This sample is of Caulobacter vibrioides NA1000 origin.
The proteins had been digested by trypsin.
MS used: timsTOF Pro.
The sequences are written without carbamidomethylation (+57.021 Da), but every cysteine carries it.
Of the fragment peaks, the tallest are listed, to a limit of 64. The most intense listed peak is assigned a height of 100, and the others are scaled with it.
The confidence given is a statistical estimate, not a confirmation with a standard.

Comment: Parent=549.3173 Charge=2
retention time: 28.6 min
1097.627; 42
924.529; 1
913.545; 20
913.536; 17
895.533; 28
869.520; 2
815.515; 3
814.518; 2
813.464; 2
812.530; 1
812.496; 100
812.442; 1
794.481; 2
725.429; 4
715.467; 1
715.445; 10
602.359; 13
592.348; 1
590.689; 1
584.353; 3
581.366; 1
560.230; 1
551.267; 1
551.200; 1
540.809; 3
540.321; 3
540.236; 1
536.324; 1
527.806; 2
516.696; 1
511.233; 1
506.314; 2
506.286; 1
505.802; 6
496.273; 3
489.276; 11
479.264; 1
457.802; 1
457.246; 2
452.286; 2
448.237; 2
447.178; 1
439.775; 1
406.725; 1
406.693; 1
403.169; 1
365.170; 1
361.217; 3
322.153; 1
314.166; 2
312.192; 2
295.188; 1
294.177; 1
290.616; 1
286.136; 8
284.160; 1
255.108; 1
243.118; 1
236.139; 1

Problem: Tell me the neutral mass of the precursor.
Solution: By the relation M = (m/z − 1.00728) × 2, M is 1096.620 Da.

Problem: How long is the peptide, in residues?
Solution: Peptide length = 10 residues.

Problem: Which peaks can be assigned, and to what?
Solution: 286.136 [b3+] | 312.192 [internal TPL] | 361.217 [y3+] | 452.286 [internal PLIQ] | 489.276 [y4+] | 496.273 [b5+] | 505.802 [y9++] | 540.809 [prec-NH3++] | 584.353 [y5-H2O+] | 602.359 [y5+] | 715.445 [y6+] | 794.481 [y7-H2O+] | 812.496 [y7+] | 895.533 [y8-H2O+] | 913.545 [y8+] | 1097.627 [prec+]

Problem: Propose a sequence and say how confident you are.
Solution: SPTPLIQVSR
Confidence in the match: 0.99

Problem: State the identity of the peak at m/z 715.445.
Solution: At m/z 715.445: y6+, corresponding to the last 6 residues (LIQVSR), charge 1+.

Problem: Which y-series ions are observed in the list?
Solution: y3, y4, y5, y6, y7, y8 and y9.

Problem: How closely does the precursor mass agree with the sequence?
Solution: The m/z calculates to 549.3193, so the error is -3.7 ppm.